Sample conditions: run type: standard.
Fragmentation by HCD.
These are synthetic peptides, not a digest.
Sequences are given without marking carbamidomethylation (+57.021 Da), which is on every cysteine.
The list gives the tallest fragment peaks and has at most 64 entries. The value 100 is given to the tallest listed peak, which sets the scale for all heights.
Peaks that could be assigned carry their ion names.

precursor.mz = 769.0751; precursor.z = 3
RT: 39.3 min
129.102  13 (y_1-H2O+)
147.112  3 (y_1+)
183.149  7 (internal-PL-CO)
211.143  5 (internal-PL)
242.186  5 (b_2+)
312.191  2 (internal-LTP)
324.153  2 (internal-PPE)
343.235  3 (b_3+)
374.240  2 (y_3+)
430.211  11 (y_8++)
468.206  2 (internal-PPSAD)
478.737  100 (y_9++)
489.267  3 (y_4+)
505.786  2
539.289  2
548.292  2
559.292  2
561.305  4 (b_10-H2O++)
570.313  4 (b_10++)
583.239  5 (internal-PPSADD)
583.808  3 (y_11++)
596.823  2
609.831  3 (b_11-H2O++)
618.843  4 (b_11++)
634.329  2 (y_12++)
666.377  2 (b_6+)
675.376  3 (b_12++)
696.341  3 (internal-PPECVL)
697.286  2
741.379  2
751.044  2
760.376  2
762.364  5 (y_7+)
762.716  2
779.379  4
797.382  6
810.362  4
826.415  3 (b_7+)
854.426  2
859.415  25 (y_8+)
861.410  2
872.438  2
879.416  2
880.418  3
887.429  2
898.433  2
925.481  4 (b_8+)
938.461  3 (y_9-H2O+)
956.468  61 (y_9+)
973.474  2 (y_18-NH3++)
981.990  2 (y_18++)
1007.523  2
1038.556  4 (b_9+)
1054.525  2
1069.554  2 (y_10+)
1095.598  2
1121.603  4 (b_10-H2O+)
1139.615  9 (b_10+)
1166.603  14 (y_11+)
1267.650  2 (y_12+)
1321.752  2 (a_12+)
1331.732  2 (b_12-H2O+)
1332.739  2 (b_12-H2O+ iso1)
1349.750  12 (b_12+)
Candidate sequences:
#1 LKTPPECVLTPLPPSADDNLK (confidence 0.99)
PTMs: only the fixed ones
Molecular formula: C102H169N25O33S
Mass error: -0.0 ppm
Intensity explained: 86%
Bonds covered: 14 of 20
Observed mass: 2304.203 Da
Residues whose order the peaks leave open: L1-K2, P4-E6, S15-D17, N19-L20